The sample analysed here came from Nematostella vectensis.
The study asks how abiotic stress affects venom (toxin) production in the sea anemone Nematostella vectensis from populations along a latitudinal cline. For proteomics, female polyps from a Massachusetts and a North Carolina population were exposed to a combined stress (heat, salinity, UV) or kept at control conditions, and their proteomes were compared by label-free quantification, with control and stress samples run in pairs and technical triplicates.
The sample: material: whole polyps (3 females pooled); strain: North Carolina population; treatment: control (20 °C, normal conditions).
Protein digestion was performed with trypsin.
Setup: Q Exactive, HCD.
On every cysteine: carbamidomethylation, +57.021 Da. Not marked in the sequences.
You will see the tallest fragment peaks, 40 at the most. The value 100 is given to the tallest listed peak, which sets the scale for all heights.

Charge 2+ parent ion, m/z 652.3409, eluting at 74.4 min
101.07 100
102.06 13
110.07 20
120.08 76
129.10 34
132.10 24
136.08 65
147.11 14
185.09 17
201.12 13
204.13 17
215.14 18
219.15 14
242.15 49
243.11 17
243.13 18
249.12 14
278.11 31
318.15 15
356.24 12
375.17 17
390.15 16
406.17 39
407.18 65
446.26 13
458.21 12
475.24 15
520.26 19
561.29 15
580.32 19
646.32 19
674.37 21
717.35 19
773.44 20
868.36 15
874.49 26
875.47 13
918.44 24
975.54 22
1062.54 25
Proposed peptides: {"SGPSTTVIDLEGK": "90%"}
PTMs: none
Precursor error: +0.4 ppm
Matched intensity: 21%
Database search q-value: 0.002
Cleavage: one end was not made by the enzyme
Order taken from the database: S1-G2, P3-S4, L10-E11
Assigned peaks: 147.11 = y1, 204.13 = y2, 446.26 = y4, 561.29 = y5, 674.37 = y6, 773.44 = y7, 874.49 = y8, 975.54 = y9, 580.32 = y11 2+, 129.10 = y1-H2O, 102.06 = E immonium